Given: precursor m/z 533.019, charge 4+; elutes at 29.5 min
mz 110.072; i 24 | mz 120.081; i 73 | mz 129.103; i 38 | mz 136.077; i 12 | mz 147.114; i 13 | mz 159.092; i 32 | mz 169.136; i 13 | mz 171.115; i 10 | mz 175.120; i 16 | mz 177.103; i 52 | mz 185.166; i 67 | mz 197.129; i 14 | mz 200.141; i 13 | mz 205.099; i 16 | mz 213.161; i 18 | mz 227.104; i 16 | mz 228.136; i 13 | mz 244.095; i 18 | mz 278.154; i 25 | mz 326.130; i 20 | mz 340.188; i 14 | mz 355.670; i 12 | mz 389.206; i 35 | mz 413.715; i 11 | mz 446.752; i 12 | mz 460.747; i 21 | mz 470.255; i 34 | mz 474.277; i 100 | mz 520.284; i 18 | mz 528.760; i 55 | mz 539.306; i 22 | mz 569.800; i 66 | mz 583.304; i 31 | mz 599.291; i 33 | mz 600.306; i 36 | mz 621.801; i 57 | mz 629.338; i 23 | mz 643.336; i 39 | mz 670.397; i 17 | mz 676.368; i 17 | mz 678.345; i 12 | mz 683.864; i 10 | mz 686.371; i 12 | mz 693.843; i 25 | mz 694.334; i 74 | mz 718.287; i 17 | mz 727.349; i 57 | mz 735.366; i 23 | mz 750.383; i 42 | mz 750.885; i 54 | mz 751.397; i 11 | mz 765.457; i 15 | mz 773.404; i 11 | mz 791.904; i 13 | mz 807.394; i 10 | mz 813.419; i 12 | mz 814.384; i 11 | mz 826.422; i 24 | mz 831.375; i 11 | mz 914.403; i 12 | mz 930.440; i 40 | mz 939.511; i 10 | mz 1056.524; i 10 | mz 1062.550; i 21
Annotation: 175.12: y1, 539.31: y5, 676.37: y6, 813.42: y7, 1056.52: y10, 528.76: y10^2, 621.80: y11^2, 678.35: y12^2, 735.37: y13^2, 791.90: y14^2, 205.10: b2, 727.35: b13^2, 177.10: a2, 244.10: int GAD, 110.07: imm. H, 120.08: imm. F, 159.09: imm. W
Peptide: GFDQVINIWGADHHGHVAR, firm
Molecular formula: C95H137N31O26
Theoretical neutral mass: 2128.0351 Da
Intensity explained: 30%
Bond coverage: 10 of 18
Protein's organism: Acididesulfobacillus acetoxydans
Measured neutral mass: 2128.047 Da
Order not shown by the fragments: G1-F2, D3-V5, G10-D12, G15-A18
Another precursor seems to contribute: VIGMHFMNPVPVMK, 3+, precursor 533.95. Ions: 147.11: y1, 213.16: b2, 278.15: y2, 474.28: y4, 670.40: y6, 930.44: b8, 1062.55: y9

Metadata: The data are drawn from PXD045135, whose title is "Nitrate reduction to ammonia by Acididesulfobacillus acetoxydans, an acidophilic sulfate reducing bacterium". Taxon: Acididesulfobacillus acetoxydans. Sample conditions: strain: DSM 29876; material: cells; medium: anoxic basal medium with glycerol and yeast extract; time: mid-exponential phase; treatment: sulfate as electron acceptor (20 mM sulfate). Enzyme: trypsin. Instrument and fragmentation method: Orbitrap Exploris 480, HCD.